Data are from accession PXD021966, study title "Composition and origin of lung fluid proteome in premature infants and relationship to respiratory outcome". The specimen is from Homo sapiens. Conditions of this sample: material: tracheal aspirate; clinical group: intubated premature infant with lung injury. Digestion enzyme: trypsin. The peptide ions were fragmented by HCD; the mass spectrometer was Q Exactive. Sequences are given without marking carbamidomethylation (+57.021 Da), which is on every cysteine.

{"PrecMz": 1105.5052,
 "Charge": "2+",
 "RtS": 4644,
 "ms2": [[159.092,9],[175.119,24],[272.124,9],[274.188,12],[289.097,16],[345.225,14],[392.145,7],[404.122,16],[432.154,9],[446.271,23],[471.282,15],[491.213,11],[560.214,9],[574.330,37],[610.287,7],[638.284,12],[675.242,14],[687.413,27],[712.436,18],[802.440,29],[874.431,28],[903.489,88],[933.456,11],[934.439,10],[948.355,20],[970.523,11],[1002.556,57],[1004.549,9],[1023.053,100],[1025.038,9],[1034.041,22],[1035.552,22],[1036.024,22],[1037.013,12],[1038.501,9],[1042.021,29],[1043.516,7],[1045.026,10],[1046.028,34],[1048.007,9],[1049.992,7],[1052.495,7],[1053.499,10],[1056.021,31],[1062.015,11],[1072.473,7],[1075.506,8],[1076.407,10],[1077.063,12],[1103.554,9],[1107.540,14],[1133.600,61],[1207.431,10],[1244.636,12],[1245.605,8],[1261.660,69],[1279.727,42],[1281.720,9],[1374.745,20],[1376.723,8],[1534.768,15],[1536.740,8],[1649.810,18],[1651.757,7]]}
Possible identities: unknown
Precursor neutral mass: 2208.996 Da